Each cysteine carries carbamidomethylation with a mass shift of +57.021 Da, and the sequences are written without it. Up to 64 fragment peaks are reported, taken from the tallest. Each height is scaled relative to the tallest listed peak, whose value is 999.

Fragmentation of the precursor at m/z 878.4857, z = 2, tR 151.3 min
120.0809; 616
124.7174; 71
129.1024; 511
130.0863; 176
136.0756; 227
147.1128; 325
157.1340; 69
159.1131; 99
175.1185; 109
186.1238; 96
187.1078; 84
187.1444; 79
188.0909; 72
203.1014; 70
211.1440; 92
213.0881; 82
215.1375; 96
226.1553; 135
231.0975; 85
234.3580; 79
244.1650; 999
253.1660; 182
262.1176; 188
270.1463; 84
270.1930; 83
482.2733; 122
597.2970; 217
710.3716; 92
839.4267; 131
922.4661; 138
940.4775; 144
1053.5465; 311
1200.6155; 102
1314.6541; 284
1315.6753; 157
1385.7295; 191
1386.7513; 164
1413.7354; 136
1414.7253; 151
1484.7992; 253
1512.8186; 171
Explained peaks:
y1 147.1128
y2 244.1650
b2 270.1930
b4 482.2733
b5 597.2970
b6 710.3716
b7 839.4267
b8 940.4775
b9 1053.5465
b10 1200.6155
b11 1314.6541
b12 1413.7354
b13 1512.8186
y1-H2O 129.1024
y1-NH3 130.0863
y2-H2O 226.1553
b2-NH3 253.1660
b8-H2O 922.4661
a13 1484.7992
TL-CO internal 187.1444
ET-CO internal 203.1014
PD internal 213.0881
TL internal 215.1375
ET internal 231.0975
FN internal 262.1176
immonium F 120.0809
Candidate: LRPDDIETLFNVVPK, 99%
Chemical formula: C80H130N20O24
Cleavages seen: 12 of 14
From protein: Peptidoglycan-binding protein (PMI1410, B4EX45)
Protein positions: 212-226
Organism: Proteus mirabilis

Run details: Species listed for the study: Candida albicans and Proteus mirabilis HI4320. Sample conditions: strain: HI4320; medium: KBM cell culture medium; treatment: none (unconditioned medium); time: 5 h. The enzyme used for digestion was trypsin. Instrument: Q Exactive HF.